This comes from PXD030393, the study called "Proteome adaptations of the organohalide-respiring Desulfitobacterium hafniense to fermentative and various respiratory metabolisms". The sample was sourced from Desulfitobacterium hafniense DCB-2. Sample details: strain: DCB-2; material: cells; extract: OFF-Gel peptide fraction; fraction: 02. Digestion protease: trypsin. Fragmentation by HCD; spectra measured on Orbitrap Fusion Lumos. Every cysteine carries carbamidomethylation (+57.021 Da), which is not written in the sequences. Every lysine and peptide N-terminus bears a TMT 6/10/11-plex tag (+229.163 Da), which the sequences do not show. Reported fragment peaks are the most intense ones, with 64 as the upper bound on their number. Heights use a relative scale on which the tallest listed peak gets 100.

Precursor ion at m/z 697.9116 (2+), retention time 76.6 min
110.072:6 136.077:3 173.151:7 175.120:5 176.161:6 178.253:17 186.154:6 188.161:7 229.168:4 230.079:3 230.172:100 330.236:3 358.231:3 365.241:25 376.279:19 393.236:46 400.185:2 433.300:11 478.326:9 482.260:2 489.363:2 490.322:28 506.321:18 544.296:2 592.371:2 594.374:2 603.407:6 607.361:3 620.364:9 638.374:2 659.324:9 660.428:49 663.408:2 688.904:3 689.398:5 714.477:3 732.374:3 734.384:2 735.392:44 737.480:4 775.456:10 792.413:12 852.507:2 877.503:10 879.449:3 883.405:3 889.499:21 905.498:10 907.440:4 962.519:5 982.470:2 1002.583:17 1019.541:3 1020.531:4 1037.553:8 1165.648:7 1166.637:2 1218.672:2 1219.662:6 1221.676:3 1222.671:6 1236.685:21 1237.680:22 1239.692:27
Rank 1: YINDGLGGK
How sure: firm
Not ruled out: n/a
Modified residues: only the fixed ones
Elemental formula: C57[13C]8H105N13[15N]2O18
Theoretical neutral mass: 1393.7971 Da
Share of listed intensity explained: 68%
Protein: Formate--tetrahydrofolate ligase 2 (fhs2, Q24ZZ8)
Location: 178-186
Measured neutral mass: 1393.809 Da
Order taken from the database: none
Marked peaks: 136.077 immonium Y; 230.079 internal ND; 230.172 tag ion; 365.241 a1; 376.279 y1; 393.236 b1; 400.185 internal INDG; 433.300 y2; 478.326 a2; 490.322 y3; 506.321 b2; 592.371 a3; 603.407 y4; 620.364 b3; 660.428 y5; 688.904 precursor-H2O 2+; 689.398 precursor-NH3 2+; 735.392 b4; 775.456 y6; 792.413 b5; 877.503 a6; 889.499 y7; 905.498 b6; 962.519 b7; 1002.583 y8; 1019.541 b8
Probably co-isolated: QGEDTFLK/2 at m/z 698.40, with 489.363 y2; 544.296 b3; 659.324 b4; 737.480 y4; 852.507 y5; 907.440 b6; 1020.531 b7